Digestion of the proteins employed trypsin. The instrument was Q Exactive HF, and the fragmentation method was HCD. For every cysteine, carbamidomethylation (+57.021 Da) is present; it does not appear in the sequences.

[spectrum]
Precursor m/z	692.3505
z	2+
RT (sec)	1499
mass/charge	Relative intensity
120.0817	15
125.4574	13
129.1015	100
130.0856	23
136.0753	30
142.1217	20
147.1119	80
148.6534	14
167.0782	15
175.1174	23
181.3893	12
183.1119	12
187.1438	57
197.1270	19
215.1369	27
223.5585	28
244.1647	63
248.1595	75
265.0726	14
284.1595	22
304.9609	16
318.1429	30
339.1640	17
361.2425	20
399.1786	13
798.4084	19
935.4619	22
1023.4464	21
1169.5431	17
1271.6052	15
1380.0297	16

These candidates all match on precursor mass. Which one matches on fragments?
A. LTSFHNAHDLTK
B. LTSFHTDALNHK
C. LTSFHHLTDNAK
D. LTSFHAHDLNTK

It's A: LTSFHNAHDLTK.

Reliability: 0.99
Annotated peaks: imm(F) (120.0817), y1-H2O+ (129.1015), y1-NH3+ (130.0856), y1+ (147.1119), a2+ (187.1438), b2-H2O+ (197.1270), b2+ (215.1369), y2+ (248.1595), b3-H2O+ (284.1595), y3+ (361.2425), y7+ (798.4084), y8+ (935.4619), b9+ (1023.4464)